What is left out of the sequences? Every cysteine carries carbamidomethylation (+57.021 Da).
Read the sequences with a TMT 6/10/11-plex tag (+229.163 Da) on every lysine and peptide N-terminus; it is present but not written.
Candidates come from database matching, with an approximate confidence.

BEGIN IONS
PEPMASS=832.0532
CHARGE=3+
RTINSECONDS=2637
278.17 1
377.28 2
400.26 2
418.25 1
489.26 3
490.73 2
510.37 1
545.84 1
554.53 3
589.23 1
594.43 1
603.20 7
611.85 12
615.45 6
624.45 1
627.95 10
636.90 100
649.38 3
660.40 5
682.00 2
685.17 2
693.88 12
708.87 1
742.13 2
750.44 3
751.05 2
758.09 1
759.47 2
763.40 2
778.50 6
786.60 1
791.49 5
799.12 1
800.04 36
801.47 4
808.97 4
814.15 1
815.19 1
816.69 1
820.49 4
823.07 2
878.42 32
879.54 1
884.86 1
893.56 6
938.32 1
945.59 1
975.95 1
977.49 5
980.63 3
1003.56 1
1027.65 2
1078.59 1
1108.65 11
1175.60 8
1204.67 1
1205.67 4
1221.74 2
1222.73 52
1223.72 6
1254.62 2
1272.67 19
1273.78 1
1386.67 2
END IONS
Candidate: QSGLYDSQNPPTVN(+0.98)NCAQDR (85%); else QSGLYDSQNPPTVNN(+0.98)CAQDR (15%)
Same sequence; the site is what is uncertain.
Elemental formula: C99[13C]4H161N30[15N]O39S
Precursor error: -0.6 ppm
Matched intensity: 84%
Source protein: Formin-binding protein 1 (FNBP1, Q96RU3)
Residues: 496-515
Taxon: Homo sapiens
Measured neutral mass: 2493.138 Da
Assignments (first sequence): [(636.90, "y11²⁺"), (1222.73, "b9"), (800.04, "b13-H2O²⁺"), (878.42, "y7"), (1272.67, "y11"), (693.88, "y12²⁺"), (611.85, "b9²⁺"), (1108.65, "b8"), (627.95, "y11-H2O²⁺"), (1175.60, "y10"), (615.45, "b4"), (778.50, "b5"), (893.56, "b6"), (1223.72, "b9+i"), (977.49, "y8"), (660.40, "b10²⁺"), (1205.67, "b9-NH3"), (808.97, "b13²⁺"), (801.47, "y14²⁺"), (649.38, "y5"), (980.63, "b7"), (763.40, "y6"), (1386.67, "y12"), (1254.62, "y11-H2O"), (1273.78, "y11+i"), (879.54, "y7+i")]

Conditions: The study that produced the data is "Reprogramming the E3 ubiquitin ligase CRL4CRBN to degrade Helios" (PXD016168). This sample is of Homo sapiens origin. The sample: run type: fraction series; strain: Jurkat; material: cells; health: T-cell acute lymphoblastic leukemia cell line; time: 4 hours; tmt channels: vehicle (DMSO) x3, ALV1 1 µM, ALV2 1 µM; fraction: 18. Proteins were subjected to digestion with trypsin. Setup: Orbitrap Fusion Lumos, CID. Fragment masses are of low resolution, good to about 0.5 m/z.